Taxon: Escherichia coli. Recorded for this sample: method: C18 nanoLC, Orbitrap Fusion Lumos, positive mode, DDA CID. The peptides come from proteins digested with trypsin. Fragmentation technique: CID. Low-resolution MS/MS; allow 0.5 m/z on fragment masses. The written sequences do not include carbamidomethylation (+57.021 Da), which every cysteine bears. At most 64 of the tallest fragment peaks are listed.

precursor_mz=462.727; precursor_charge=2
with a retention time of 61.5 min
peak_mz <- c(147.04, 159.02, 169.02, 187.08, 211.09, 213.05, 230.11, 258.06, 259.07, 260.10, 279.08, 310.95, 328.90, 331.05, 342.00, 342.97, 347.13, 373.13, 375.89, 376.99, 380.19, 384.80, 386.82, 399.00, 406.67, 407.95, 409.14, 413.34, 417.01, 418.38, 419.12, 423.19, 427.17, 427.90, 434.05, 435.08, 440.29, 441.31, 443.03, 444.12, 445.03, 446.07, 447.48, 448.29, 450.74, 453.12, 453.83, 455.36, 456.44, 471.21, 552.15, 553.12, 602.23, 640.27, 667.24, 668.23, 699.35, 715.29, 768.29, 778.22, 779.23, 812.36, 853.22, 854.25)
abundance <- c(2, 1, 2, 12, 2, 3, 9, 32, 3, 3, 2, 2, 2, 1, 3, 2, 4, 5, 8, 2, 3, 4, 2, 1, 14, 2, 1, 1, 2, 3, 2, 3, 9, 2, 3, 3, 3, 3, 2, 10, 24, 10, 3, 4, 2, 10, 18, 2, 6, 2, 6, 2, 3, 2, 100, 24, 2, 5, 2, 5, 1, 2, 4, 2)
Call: AWDEYLK - very high
Mods: none
Intensity explained: 53%
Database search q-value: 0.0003
Protein match: Putative oxidoreductase YgfK (ygfK, Q8XD75)
Protein positions: 118-124
Species: Escherichia coli
Precursor neutral mass: 923.439 Da
Residues the ladder does not order: none
Ion assignments:
m/z 147.04: y1
m/z 230.11: a2
m/z 258.06: b2
m/z 260.10: y2
m/z 373.13: b3
m/z 423.19: y3
m/z 427.17: y6²⁺
m/z 453.83: precursor-H2O²⁺
m/z 552.15: y4
m/z 553.12: y4 13C
m/z 667.24: y5
m/z 668.23: y5 13C
m/z 778.22: b6
m/z 779.23: b6 13C